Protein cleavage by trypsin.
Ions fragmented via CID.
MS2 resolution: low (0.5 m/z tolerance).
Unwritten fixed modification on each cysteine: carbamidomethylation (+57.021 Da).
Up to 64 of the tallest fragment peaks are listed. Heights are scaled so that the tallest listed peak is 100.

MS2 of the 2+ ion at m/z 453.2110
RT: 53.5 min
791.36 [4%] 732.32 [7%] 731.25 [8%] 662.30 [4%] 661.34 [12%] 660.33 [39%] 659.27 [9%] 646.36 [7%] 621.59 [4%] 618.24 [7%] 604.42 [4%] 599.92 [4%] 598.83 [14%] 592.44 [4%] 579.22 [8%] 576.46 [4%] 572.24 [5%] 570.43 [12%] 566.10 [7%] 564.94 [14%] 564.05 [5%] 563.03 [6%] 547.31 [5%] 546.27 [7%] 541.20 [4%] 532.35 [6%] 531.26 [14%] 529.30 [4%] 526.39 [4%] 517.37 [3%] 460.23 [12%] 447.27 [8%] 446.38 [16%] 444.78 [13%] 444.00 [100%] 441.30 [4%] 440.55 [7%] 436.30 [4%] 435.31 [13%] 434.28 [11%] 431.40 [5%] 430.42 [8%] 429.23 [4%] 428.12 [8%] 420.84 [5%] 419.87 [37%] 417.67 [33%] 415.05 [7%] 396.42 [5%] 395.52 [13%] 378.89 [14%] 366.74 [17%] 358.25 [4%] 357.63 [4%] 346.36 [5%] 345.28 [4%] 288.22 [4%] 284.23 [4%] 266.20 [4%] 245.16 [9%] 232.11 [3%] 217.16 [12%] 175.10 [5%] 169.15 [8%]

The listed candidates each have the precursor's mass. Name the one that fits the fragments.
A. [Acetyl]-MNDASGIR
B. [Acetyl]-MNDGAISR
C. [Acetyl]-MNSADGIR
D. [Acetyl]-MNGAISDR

C
Ion types: b and y; matched: 7 for A, 9 for B, 11 for C and 9 for D.

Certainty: confident
Interpreted peaks:
* 175.10 = y1
* 345.28 = y3
* 366.74 = y7 2+
* 428.12 = b4-H2O
* 444.00 = prec-H2O 2+
* 446.38 = b4
* 460.23 = y4
* 531.26 = y5
* 532.35 = y5 13C
* 731.25 = b7